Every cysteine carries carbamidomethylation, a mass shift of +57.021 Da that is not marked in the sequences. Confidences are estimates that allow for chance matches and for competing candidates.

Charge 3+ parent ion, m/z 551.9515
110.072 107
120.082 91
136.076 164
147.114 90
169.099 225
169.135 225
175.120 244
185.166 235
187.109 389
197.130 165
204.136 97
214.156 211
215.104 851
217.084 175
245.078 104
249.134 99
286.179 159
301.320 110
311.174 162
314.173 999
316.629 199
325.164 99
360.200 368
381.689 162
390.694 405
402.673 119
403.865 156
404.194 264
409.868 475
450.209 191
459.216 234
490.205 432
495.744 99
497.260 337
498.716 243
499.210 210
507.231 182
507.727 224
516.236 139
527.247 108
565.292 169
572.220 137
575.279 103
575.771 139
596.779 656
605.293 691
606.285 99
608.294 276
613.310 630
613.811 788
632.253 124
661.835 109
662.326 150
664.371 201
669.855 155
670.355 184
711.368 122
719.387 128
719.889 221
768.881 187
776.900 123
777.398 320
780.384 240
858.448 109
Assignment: VDVIPVNLPGEHGQR with an aluminium ion in place of three protons (+23.958 Da); the site is not settled
Estimated probability: 90%
Protein: Fibronectin (FN1, P02751)
Identified fragments: 314.173 is b3, 215.104 is b2, 605.293 is y11-H2O²⁺, 187.109 is a2, 360.200 is y3, 497.260 is y4, 175.120 is y1, 459.216 is y8²⁺, 507.727 is y9-NH3²⁺, 316.629 is y5-H2O²⁺, 450.209 is y8-H2O²⁺, 768.881 is y14-H2O²⁺, 507.231 is y9-H2O²⁺, 311.174 is PVN internal, 286.179 is a3, 662.326 is y12-NH3²⁺, 516.236 is y9²⁺, 632.253 is y5-H2O, 711.368 is y13-H2O²⁺, 402.673 is y7²⁺, 661.835 is y12-H2O²⁺, 110.072 is imm(H), 249.134 is y4²⁺

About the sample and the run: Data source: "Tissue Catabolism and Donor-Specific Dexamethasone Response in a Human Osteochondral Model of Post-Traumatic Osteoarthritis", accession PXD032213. The sample was prepared from Homo sapiens. Recorded for this sample: material: explant culture medium; clinical group: normal (Collins grade 0-1); treatment: mechanical injury + TNF-alpha/IL-6/sIL-6R; dose: 60% strain impact; 25 ng/mL TNF-alpha + 50 ng/mL IL-6 + 250 ng/mL sIL-6R; time: pooled medium days 3-21; medium: low-glucose phenol red-free DMEM. Enzymatic digestion was performed using trypsin. Acquisition details: instrument Q Exactive HF-X, fragmentation HCD.